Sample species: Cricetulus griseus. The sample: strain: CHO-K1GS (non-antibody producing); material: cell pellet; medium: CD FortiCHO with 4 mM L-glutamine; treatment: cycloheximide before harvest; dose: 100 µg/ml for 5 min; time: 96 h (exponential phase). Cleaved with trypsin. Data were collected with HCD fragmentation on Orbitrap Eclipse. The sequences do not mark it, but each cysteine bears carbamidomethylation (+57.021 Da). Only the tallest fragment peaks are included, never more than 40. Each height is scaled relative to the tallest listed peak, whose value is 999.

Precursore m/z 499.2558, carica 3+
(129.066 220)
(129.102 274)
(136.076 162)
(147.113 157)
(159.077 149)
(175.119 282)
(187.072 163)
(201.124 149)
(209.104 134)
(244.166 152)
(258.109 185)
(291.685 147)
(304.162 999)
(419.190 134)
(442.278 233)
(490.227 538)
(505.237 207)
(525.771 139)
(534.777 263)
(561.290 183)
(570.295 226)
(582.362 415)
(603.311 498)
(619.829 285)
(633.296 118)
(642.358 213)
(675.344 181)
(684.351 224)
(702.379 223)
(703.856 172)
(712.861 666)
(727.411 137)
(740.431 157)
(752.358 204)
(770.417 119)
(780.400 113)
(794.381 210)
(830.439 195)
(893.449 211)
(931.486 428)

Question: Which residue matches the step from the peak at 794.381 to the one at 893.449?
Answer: The residue matching the gap of 99.068 is valine (V), residue mass 99.068.

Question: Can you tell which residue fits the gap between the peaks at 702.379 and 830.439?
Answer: The observed gap, 128.060, agrees with the residue mass of glutamine (Q), 128.059.

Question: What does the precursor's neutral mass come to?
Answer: The m/z less the proton mass (1.00728), all multiplied by 3, is 1494.746 Da.

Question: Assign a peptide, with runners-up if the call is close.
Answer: AGEVAHTQVLADER, high

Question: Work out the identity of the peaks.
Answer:
175.119  y1
304.162  y2
419.190  y3
490.227  y4
603.311  y5
702.379  y6
830.439  y7
931.486  y8
534.777  y9++
570.295  y10++
619.829  y11++
684.351  y12++
712.861  y13++
129.066  b2
258.109  b3
794.381  b8
893.449  b9
525.771  y9-H2O++
561.290  y10-H2O++
675.344  y12-H2O++
703.856  y13-H2O++
159.077  GE-CO internal
187.072  GE internal
209.104  AH internal

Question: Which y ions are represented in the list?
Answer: y1, y2, y3, y4, y5, y6, y7, y8, y9, y10, y11, y12 and y13.

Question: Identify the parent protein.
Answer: Semaphorin-3B (Sema3b, G3H8C9), residues 608 to 621 (other genes whose proteins hold it: 1).

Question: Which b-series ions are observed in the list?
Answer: b2, b3, b8 and b9.

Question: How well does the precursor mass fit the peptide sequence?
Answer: Calculated m/z 499.2548 implies an error of +1.9 ppm.